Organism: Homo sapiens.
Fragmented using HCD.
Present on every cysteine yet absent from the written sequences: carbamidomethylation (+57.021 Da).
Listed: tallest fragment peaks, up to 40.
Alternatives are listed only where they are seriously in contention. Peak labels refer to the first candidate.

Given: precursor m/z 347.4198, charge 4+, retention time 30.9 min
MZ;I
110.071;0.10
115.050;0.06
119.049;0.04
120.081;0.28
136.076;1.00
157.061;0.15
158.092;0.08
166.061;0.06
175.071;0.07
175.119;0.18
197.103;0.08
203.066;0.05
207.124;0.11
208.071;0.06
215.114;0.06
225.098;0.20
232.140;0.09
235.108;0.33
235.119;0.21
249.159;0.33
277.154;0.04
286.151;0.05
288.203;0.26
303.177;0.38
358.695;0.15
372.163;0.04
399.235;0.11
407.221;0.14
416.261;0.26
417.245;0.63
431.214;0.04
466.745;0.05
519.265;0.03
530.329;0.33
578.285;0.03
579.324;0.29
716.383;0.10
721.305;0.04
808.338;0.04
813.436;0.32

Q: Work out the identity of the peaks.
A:
m/z 175.119: y1+
m/z 232.140: y2+
m/z 303.177: y3+
m/z 416.261: y4+
m/z 579.324: y5+
m/z 716.383: y6+
m/z 358.695: y6++
m/z 813.436: y7+
m/z 407.221: y7++
m/z 519.265: y9++
m/z 203.066: b2+
m/z 808.338: b7+
m/z 158.092: y1-NH3+
m/z 215.114: y2-NH3+
m/z 286.151: y3-NH3+
m/z 399.235: y4-NH3+
m/z 175.071: a2+
m/z 197.103: int. SH-CO
m/z 207.124: int. HP-CO
m/z 225.098: int. SH
m/z 235.108: int. FS
m/z 235.119: int. HP
m/z 249.159: int. YL-CO
m/z 277.154: int. YL
m/z 110.071: immonium H
m/z 120.081: immonium F
m/z 136.076: immonium Y

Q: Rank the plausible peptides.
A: SDFSHPHYLAGR, 99%

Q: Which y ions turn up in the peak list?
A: y1, y2, y3, y4, y5, y6, y7 and y9.

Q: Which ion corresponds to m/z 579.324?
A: At m/z 579.324 the ion is y5+, which denotes the last 5 residues (YLAGR), charge 1+.